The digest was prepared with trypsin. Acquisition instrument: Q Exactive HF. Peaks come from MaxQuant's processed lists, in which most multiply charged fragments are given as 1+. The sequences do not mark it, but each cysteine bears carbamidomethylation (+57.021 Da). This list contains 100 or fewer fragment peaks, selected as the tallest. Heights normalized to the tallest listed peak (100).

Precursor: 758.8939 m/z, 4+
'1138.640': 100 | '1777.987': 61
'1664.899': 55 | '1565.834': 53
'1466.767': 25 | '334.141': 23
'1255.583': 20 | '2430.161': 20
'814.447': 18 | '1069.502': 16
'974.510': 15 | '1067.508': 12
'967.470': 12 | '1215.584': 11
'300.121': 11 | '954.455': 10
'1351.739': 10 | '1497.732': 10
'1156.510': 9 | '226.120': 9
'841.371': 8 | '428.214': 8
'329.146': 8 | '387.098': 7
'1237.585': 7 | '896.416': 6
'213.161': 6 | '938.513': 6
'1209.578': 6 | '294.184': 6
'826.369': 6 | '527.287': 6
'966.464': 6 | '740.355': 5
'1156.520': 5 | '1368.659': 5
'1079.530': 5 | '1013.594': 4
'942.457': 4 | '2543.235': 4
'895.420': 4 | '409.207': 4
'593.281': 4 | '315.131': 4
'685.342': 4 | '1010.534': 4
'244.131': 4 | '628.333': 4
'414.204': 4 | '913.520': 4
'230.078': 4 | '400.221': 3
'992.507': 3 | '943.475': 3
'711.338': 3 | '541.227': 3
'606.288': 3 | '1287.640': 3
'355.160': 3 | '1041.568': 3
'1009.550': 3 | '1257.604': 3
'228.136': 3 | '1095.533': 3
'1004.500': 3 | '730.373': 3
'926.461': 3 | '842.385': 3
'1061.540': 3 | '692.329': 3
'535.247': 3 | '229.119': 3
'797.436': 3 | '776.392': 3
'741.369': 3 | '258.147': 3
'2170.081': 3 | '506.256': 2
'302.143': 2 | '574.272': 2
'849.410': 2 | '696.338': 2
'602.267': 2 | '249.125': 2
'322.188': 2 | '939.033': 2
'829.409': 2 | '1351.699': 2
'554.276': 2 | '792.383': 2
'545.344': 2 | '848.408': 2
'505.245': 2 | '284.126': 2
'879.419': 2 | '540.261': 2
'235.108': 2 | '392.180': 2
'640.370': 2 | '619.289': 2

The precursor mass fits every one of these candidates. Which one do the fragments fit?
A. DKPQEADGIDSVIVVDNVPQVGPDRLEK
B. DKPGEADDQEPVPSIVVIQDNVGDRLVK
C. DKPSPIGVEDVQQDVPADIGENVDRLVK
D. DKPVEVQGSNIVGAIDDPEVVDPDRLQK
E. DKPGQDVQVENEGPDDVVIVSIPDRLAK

Final answer: A, DKPQEADGIDSVIVVDNVPQVGPDRLEK.

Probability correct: 99%
Peak labels:
545.344 → y4
814.447 → y7
913.520 → y8
1041.568 → y9
1138.640 → y10
1351.739 → y12
1466.767 → y13
1565.834 → y14
1664.899 → y15
1777.987 → y16
939.033 → y17^2+
244.131 → b2
841.371 → b8
954.455 → b9
535.247 → b10^2+
1156.510 → b11
1255.583 → b12
1368.659 → b13
258.147 → y2-18
226.120 → b2-18
1237.585 → b12-18
619.289 → b12-18^2+
926.461 → a9
213.161 → internal-VI
228.136 → internal-QV
229.119 → internal-ID
230.078 → internal-DN
329.146 → internal-QEA
355.160 → internal-PQE
428.214 → internal-VVDN
541.227 → internal-PQEAD